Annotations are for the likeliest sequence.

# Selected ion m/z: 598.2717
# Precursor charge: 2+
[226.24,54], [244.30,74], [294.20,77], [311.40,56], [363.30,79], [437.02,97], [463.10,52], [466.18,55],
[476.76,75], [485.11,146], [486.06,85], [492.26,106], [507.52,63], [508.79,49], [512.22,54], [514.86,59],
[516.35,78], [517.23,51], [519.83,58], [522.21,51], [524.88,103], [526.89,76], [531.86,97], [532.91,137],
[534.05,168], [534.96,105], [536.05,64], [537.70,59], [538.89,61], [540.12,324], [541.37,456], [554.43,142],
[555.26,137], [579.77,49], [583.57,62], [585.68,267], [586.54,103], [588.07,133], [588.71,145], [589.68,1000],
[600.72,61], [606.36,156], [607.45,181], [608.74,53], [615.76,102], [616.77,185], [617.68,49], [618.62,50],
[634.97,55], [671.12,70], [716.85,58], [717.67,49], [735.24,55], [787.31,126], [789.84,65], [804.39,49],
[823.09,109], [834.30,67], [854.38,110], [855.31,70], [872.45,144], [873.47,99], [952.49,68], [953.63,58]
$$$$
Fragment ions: 244.30 = y(2), 606.36 = y(5), 735.24 = y(6), 294.20 = b(2), 952.49 = b(7), 226.24 = y(2)-H2O, 804.39 = y(7)-H3PO4, 854.38 = b(7)-H3PO4, 787.31 = a(6), 492.26 = b(4)-H3PO4 or y(4)-NH3, 589.68 = parent-H2O²⁺, 855.31 = b(7)-H3PO4+i
Shortlist:
1. HRS[Phospho]EPQHPK, 99%
Modifications: phosphorylation on S3
Chemical formula: C47H75N18O17P
Cleavages seen: 4 of 8
Order not shown by the fragments: H1-R2, P5-H7, P8-K9

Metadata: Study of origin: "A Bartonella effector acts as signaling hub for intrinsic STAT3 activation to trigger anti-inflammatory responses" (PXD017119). The analysed material came from Mus musculus. The data come from LTQ Orbitrap Elite. Fragment tolerance: 0.5 m/z.